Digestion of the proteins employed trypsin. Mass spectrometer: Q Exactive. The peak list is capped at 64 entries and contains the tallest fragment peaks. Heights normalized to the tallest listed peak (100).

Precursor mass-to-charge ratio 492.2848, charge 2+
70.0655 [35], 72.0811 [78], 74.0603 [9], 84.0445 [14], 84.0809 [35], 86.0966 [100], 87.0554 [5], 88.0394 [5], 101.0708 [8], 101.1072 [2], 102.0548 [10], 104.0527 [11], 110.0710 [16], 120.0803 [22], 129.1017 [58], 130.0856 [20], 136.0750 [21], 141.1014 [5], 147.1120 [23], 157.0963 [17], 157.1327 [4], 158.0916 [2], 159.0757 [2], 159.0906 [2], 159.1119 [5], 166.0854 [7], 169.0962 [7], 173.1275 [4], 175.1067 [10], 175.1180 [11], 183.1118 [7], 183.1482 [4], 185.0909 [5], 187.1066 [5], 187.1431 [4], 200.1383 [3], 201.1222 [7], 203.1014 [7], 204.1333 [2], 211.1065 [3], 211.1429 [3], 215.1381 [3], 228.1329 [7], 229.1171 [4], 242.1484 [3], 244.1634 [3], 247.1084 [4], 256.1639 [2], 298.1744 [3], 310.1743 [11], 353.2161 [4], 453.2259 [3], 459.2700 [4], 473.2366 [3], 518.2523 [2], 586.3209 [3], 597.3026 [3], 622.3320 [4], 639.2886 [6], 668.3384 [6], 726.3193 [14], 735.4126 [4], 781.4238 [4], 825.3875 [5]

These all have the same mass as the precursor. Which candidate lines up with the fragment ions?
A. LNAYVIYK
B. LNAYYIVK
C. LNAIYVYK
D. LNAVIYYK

Pick D, LNAVIYYK.

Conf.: 90%
Assignments:
y(1) 147.1120
y(2) 310.1743
y(3) 473.2366
y(4) 586.3209
b(2) 228.1329
y(1)-H2O 129.1017
y(1)-NH3 130.0856
b(2)-NH3 211.1065
a(2) 200.1383
V immonium 72.0811
K-NH3 immonium 84.0809
L/I immonium 86.0966
N immonium 87.0554
K immonium 101.1072
Y immonium 136.0750